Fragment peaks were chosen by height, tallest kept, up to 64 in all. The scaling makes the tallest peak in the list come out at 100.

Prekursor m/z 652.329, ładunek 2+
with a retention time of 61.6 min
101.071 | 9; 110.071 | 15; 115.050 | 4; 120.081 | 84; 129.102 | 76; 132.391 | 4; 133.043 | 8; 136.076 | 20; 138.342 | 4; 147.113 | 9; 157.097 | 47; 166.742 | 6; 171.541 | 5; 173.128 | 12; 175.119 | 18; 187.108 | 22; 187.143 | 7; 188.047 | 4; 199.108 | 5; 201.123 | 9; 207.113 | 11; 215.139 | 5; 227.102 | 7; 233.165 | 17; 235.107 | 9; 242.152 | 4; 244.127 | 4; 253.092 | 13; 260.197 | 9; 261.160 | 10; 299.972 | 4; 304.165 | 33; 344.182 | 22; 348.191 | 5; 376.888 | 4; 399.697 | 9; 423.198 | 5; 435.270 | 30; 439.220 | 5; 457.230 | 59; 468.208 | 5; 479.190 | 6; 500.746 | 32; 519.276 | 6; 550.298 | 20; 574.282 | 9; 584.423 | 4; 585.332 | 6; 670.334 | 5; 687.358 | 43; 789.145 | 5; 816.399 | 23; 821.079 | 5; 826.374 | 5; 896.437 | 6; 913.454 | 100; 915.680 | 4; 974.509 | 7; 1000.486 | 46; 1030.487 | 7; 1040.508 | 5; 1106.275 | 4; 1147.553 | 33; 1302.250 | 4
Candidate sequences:
1) (carb)-IFSPEHDIFR (0.99)
Modified residues: carbamylation on the N-terminus
Explained intensity: 76%
Backbone bonds with an ion: 8 of 9
Protein: Long-chain specific acyl-CoA dehydrogenase, mitochondrial (ACADL, P28330)
Residues: 52-61
Measured neutral mass: 1302.643 Da
Order not shown by the fragments: I8-F9
Labelled peaks: 110.071 Imm-H, 120.081 Imm-F, 129.102 a1, 157.097 b1, 175.119 y1, 199.108 internal PE-28, 207.113 internal FS-28, 227.102 internal PE, 233.165 internal IF-28, 235.107 internal FS, 253.092 internal HD, 261.160 internal IF, 304.165 b2, 344.182 y5(2+), 399.697 y6-18(2+), 435.270 y3, 457.230 y7(2+), 479.190 internal PEHD, 500.746 y8(2+), 550.298 y4, 574.282 y9(2+), 670.334 y5-17, 687.358 y5, 816.399 y6, 913.454 y7, 1000.486 y8, 1147.553 y9

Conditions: The sample was prepared from Homo sapiens. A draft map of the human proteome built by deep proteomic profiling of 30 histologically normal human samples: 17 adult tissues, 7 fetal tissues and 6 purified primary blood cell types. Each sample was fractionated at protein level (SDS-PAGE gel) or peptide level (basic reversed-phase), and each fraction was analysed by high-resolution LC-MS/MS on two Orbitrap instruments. Recorded for this sample: clinical group: histologically normal; time: adult; material: lung; extract: basic reversed-phase peptide fractionation; method: basic reversed-phase fractionation, LTQ Orbitrap Velos; fraction: 15. enzyme=trypsin. The spectra were recorded with HCD fragmentation.